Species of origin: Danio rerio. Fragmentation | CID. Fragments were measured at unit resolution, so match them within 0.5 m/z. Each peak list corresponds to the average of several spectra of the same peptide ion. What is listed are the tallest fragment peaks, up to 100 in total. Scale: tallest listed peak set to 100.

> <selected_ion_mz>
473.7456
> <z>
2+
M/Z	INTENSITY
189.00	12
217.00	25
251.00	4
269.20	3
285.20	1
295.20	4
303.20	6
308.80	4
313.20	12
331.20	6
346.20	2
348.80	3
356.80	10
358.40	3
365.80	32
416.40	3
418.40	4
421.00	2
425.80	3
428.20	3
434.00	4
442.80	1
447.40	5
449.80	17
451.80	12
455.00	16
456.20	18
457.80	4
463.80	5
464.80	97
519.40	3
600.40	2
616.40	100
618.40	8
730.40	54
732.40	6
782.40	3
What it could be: {"DTNPTATVK": "99%"}
Mods: none
Share of listed intensity explained: 76%
Bonds covered: 6 of 8
Residues the ladder does not order: T7-K9
Ions assigned: 418.40 = y4, 519.40 = y5, 616.40 = y6, 308.80 = y6++, 730.40 = y7, 365.80 = y7++, 416.40 = y8++, 217.00 = b2, 331.20 = b3, 428.20 = b4, 600.40 = b6, 356.80 = y7-H2O++, 313.20 = b3-H2O, 782.40 = b8-H2O, 189.00 = a2, 303.20 = a3, 464.80 = prec-H2O++